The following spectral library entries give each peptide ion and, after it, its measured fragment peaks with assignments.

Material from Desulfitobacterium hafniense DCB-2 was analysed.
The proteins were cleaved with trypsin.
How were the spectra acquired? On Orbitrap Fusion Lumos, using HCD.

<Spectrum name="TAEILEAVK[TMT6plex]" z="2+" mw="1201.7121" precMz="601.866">
<Mz>101.0714 102.0554 145.0977 155.0821 171.0924 173.0927 173.1501 175.1197 178.2495 178.2561 183.0770 197.1292 199.1085 199.1812 201.0878 201.1241 215.1399 227.1034 227.1762 230.1710 241.1556 243.1349 268.1667 269.1505 274.1408 284.1252 302.1359 314.1724 315.2607 326.1724 331.2557 338.2084 343.2557 356.2192 369.2150 370.1987 376.2775 387.2256 397.2097 415.2203 456.3404 463.3097 475.3466 515.2589 539.3780 546.3839 557.3884 559.3496 579.2572 614.3278 624.3685 639.4503 656.4574 657.4156 657.4600 675.4267 729.4376 743.3704 770.4998 788.5108 840.4236 841.4260 901.5948 1030.6366</Mz>
<RelativeIntensity>55 104 680 50 29 1000 29 53 42 35 25 172 45 90 187 25 282 65 65 455 26 252 52 25 68 113 938 158 69 43 32 26 123 36 31 56 882 81 76 118 100 35 555 47 63 745 185 29 26 65 32 25 50 149 56 750 27 26 55 625 108 116 103 28</RelativeIntensity>
<ion>"" "Imm-E" "a2" "b2-H2O" "" "b2" "" "" "" "" "int(AE-H2O)" "" "" "int(IL-CO)" "int(AE)" "" "int(EI-CO)" "" "int(IL)" "tag ion" "" "int(EI)" "" "" "a3" "b3-H2O" "b3" "int(AEI)" "" "" "" "int(EIL-H2O)" "" "int(EIL)" "" "" "y1" "a4" "b4-H2O" "b4" "" "" "y2" "" "" "y3" "" "" "" "" "" "" "" "y4-H2O" "" "y4" "" "" "y5-H2O" "y5" "" "" "y6" "y7"</ion>
</Spectrum>
Certainty: 99%

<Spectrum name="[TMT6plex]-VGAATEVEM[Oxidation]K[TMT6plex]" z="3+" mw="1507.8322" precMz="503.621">
<Mz>102.0553 110.0717 113.1159 136.0762 143.1184 155.0822 167.0822 171.1135 175.1196 178.2546 183.1135 195.0771 201.1241 213.0878 229.1192 230.1613 230.1710 230.1775 231.0983 259.0758 285.6774 301.2451 304.6908 306.1909 317.6768 329.2402 356.7144 370.7126 376.2777 386.2622 429.3048 432.2922 433.3000 457.2997 459.3153 471.3150 487.8815 489.3623 490.3652 500.3426 523.3144 523.3467 528.3374 570.3481 585.3586 588.3587 601.3903 611.3746 620.4100 629.3852 634.3461 652.3567 660.4060 674.3591 687.4269 714.4016 730.4333 735.4367 736.4415 740.4173 758.4282 835.5093 850.4781 857.4967</Mz>
<RelativeIntensity>281 82 121 88 112 53 75 90 117 101 100 170 126 79 67 119 521 44 50 68 167 117 56 139 43 154 43 93 948 181 122 56 81 564 589 138 44 45 58 119 328 51 648 236 109 586 113 522 60 485 79 314 44 75 171 58 274 83 102 159 1000 43 177 79</RelativeIntensity>
<ion>"Imm-E" "" "" "" "" "" "" "" "" "" "" "" "int(EV-CO)" "int(TE-H2O)" "int(EV)" "" "tag ion" "" "int(TE)" "" "" "a1" "" "" "y3-H2O^2" "b1" "" "" "y1" "b2" "a3" "" "" "b3" "y2-CH4SO" "" "" "" "" "a4" "y2" "" "b4" "" "" "y3-CH4SO" "a5" "b5-H2O" "" "b5" "y3-H2O" "y3" "" "" "y4-CH4SO" "" "a6" "" "" "b6-H2O" "b6" "" "" "b7"</ion>
</Spectrum>
Certainty: 99%

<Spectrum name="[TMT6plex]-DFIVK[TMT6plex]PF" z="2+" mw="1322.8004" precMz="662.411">
<Mz>120.0812 173.1501 175.1568 176.1602 178.2549 186.1535 188.1602 230.1709 230.1776 233.1657 247.1977 248.1816 261.1608 263.1400 273.2134 313.2449 330.2718 331.2556 345.1986 386.2616 455.3200 457.3357 463.2702 464.2727 483.3154 485.3307 492.2677 509.3489 517.3466 531.3439 570.4200 577.3574 588.8760 602.3892 605.3521 620.3995 639.4078 653.4039 676.4261 689.4938 703.4363 704.4208 705.4573 717.4893 719.4684 721.4476 832.5121 832.5546 875.5600 876.5572 878.5673 886.5335 903.5547 904.5524 906.5624 907.5607 979.6213 1019.6172 1061.6802 1094.6484 1165.6868 1166.6849 1168.6947 1169.6926</Mz>
<RelativeIntensity>32 40 21 49 53 46 85 1000 41 34 18 45 30 156 135 66 31 20 634 156 159 116 18 267 17 54 742 25 269 588 55 253 157 49 880 200 31 22 87 28 51 596 25 114 197 266 50 67 47 66 37 17 286 379 201 221 155 18 17 67 171 253 110 130</RelativeIntensity>
<ion>"Imm-F" "" "" "" "" "" "" "tag ion" "" "int(FI-CO)" "" "" "int(FI)" "y2" "" "" "" "" "b1" "" "int(K[TMT6plex]P)" "int(VK[TMT6plex])" "" "a2" "" "" "b2" "" "" "b5^2" "int(IVK[TMT6plex])" "a3" "" "y3-H2O" "b3" "y3" "" "parent-H2O^2" "a4" "" "" "b4" "" "int(FIVK[TMT6plex])" "y4" "" "" "y5" "" "" "" "" "" "" "" "" "y6" "" "b5" "" "" "" "" ""</ion>
</Spectrum>
Certainty: 95%

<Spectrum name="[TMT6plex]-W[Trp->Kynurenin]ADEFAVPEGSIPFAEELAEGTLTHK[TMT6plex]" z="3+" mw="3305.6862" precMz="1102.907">
<Mz>110.0715 120.0811 178.2480 178.2546 199.1080 201.0874 217.1340 219.1136 227.1031 230.1708 245.1290 247.1971 259.0931 284.1250 316.1664 329.2394 330.1302 343.1617 348.1566 353.1465 371.1572 376.2773 417.2138 418.7121 420.2462 427.7160 438.2360 441.7157 445.2093 456.2454 466.2317 477.2322 491.2839 505.2989 513.3368 546.2562 574.2521 606.3105 614.3843 687.3376 707.3583 727.4678 735.3533 828.5173 854.4273 882.4219 885.5385 887.4139 925.4651 952.4588 953.4592 996.5681 1014.5810 1024.5331 1052.5280 1052.6154 1085.6169 1198.7014 1327.7412 1404.6648 1422.6721 1456.7872 1527.8210 1771.9424</Mz>
<RelativeIntensity>41 91 55 259 78 44 193 26 169 224 160 81 55 152 146 29 44 24 32 260 130 216 35 31 91 48 35 29 97 29 71 38 77 36 308 32 127 275 193 52 36 73 293 47 90 466 249 26 127 35 1000 38 169 114 976 33 208 55 50 44 37 49 37 65</RelativeIntensity>
<ion>"Imm-H" "Imm-F" "" "" "int(PE-CO)" "int(AE)" "int(PF-CO)" "int(FA)" "int(PE)" "tag ion" "int(PF)" "" "int(EE)" "int(PEG)" "int(PFA)" "" "int(AEE)" "" "int(EFA)" "" "int(PEGS)" "y1" "" "" "b1" "" "" "" "int(PFAE)" "" "" "" "b2" "" "y2" "" "int(PFAEE)" "b3" "y3" "int(PFAEEL)" "a4" "y4" "b4" "y5" "a5" "b5" "y6" "" "a6" "" "b6" "y7-H2O" "y7" "a7" "b7" "" "y8" "y9" "y10" "b11-H2O" "b11" "y11" "y12" "y14"</ion>
</Spectrum>
Certainty: 90%

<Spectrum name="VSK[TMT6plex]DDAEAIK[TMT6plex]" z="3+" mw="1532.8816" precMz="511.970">
<Mz>102.0554 157.1342 159.0771 173.0928 178.2538 185.0564 187.0721 195.1136 201.0878 230.1711 231.0621 301.2451 313.1520 321.1962 329.2402 330.2015 343.2094 351.7230 364.7123 365.7202 372.2125 376.2777 378.7100 387.7153 398.2620 400.2312 400.7235 409.2365 414.2286 415.2887 416.2728 423.2340 429.7262 433.2996 436.2426 444.7555 464.7530 465.2472 473.7581 480.2693 487.7557 489.3624 500.7659 509.2769 523.2744 544.3686 560.3998 641.3847 655.4004 659.3957 671.4321 689.4428 728.4172 730.4328 756.4123 760.4799 770.4283 774.4231 817.4655 845.4606 875.5068 885.4551 974.5032 1045.5397</Mz>
<RelativeIntensity>33 47 59 56 28 27 39 40 87 271 72 79 33 219 197 198 63 43 27 28 30 1000 46 255 44 41 94 198 35 52 268 104 79 231 41 28 29 41 76 27 56 684 36 45 49 125 709 31 37 298 104 256 34 28 90 86 60 223 26 68 25 65 48 35</RelativeIntensity>
<ion>"Imm-E" "" "int(DA-CO)" "int(AE-CO)" "" "" "int(DA)" "" "int(AE)" "tag ion" "int(DD)" "" "" "b4-H2O^2" "" "b4^2" "" "" "" "" "" "y1" "b5-H2O^2" "b5^2" "" "" "" "" "b6-H2O^2" "" "" "b6^2" "" "" "" "" "" "" "" "" "b7^2" "y2" "" "" "b8^2" "b3" "y3" "b4-H2O" "" "b4" "y4-H2O" "y4" "" "" "b5-H2O" "y5" "" "b5" "a6" "b6" "y6" "" "b7" "b8"</ion>
</Spectrum>
Certainty: 99%

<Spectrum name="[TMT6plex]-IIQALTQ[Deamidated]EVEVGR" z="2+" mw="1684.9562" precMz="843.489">
<Mz>110.0716 136.0761 158.0927 172.1082 175.1193 178.2480 178.2546 183.1133 183.1497 186.1536 188.1601 201.1243 229.1186 230.1707 231.0985 232.1413 259.0930 313.1878 314.1836 315.2604 331.2096 342.2711 343.2555 358.1617 360.1411 376.2400 376.2771 426.2710 435.2863 456.3403 460.2539 475.3463 515.3049 559.3212 584.3995 655.4363 673.4092 688.3643 743.4138 768.5214 817.4089 825.4704 826.4518 857.4589 869.5641 918.4564 928.5330 956.5273 998.6091 1031.5385 1039.5660 1057.5765 1102.5764 1127.6532 1212.6228 1213.6029 1230.6328 1343.7170 1456.8086 1513.8473 1527.8413 1528.8394 1530.8435 1531.8458</Mz>
<RelativeIntensity>143 63 85 39 184 70 259 48 40 38 60 42 79 1000 47 52 41 115 38 363 191 39 400 36 44 53 147 36 35 197 48 59 96 137 215 241 36 100 65 115 35 41 61 191 57 131 39 65 78 123 98 85 185 131 68 63 167 339 64 39 186 235 92 119</RelativeIntensity>
<ion>"" "" "y1-NH3" "" "y1" "" "" "" "" "" "" "int(EV-CO)" "int(EV)" "tag ion" "int(TQ[Deamidated])" "y2" "int(Q[Deamidated]E)" "int(IQA)" "y3-NH3" "a1" "y3" "" "b1" "int(Q[Deamidated]EV)" "int(TQ[Deamidated]E)" "" "" "int(IQAL)" "" "b2" "y4" "" "" "y5" "b3" "b4" "" "y6" "" "b5" "y7" "" "" "" "b6" "y8" "" "" "b7" "y9" "" "" "y10" "b8" "y11-H2O" "y11-NH3" "y11" "y12" "" "" "" "" "" ""</ion>
</Spectrum>
Certainty: 99%